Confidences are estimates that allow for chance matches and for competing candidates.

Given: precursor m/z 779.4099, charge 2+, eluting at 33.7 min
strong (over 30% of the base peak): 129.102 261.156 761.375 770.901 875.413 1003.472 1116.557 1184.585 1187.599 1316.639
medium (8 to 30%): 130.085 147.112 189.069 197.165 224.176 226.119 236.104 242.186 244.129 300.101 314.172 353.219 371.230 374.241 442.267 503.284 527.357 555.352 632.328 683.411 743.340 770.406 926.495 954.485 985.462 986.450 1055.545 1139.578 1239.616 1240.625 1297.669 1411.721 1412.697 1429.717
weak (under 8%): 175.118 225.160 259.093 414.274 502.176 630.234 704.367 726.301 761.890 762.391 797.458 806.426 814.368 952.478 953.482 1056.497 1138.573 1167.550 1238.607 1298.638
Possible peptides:
1) KLEALQNEEELNK (confident)
PTMs: none; Chemical formula: C66H112N18O25; Calculated mass: 1556.8046 Da; Error: +0.4 ppm; Cleavages seen: 12 of 12; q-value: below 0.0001; From protein: Sister chromatid cohesion protein 1 (KIW84_050274, A0A9D4WI47); Protein positions: 252-264; Measured neutral mass: 1556.805 Da; Order not fixed by the main ion series: none
Fragment assignments:
129.102 y1-H2O
130.085 y1-NH3
147.112 y1
224.176 b2-H2O
225.160 b2-NH3
242.186 b2
244.129 y2-NH3
259.093 int EE
261.156 y2
314.172 int LEA
353.219 b3-H2O
371.230 b3
374.241 y3
414.274 a4
442.267 b4
503.284 y4
527.357 a5
555.352 b5
632.328 y5
683.411 b6
761.375 y6
770.406 precursor-H2O++
770.901 precursor-NH3++
797.458 b7
875.413 y7
926.495 b8
985.462 y8-H2O
986.450 y8-NH3
1003.472 y8
1055.545 b9
1116.557 y9
1167.550 b10-NH3
1184.585 b10
1187.599 y10
1297.669 b11
1298.638 y11-H2O
1316.639 y11
1411.721 b12
1412.697 y12-NH3
1429.717 y12

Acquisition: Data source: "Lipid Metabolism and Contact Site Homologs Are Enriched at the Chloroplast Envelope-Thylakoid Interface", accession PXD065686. Species: Lathyrus oleraceus. The sample: material: chloroplast membrane fraction; extract: sucrose gradient membrane fraction, in-gel tryptic digest. The sample was digested using trypsin. Mass spectrometer used: Orbitrap Eclipse.